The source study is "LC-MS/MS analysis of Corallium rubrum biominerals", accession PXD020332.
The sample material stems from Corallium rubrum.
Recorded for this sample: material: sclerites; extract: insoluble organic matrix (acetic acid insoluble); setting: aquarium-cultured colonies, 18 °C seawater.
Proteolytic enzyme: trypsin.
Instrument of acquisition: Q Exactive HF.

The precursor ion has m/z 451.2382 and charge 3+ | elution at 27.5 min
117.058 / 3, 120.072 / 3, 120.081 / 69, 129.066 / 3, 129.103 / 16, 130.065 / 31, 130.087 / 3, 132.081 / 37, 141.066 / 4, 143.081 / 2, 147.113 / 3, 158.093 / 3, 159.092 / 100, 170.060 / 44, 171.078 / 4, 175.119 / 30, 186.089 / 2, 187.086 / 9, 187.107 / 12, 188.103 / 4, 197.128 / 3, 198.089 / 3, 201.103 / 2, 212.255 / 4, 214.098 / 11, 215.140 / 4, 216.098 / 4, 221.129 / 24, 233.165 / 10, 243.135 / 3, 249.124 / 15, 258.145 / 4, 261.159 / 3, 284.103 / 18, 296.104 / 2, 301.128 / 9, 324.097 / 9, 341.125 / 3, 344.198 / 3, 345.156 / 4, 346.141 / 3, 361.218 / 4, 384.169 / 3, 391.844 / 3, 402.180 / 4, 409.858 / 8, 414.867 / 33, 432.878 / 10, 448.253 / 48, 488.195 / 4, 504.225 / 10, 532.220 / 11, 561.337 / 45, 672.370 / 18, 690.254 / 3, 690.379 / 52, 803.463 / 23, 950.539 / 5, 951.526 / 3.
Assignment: WNTFIELSK[+58.0055]R 75%
Fragment matches:
159.092	immonium W
120.081	immonium F
690.379	y5
448.253	y3
561.337	y4
175.119	y1
221.129	TF-CO internal
803.463	y6
284.103	b2-NH3
672.370	y5-H2O
249.124	TF internal
532.220	b4-NH3
233.165	FI-CO internal
301.128	b2
950.539	y7
216.098	NT internal
361.218	y2
188.103	NT-CO internal
402.180	b3
215.140	IE-CO internal
261.159	FI internal
243.135	IE internal
384.169	b3-H2O
198.089	NT-H2O internal
344.198	y2-NH3
158.093	y1-NH3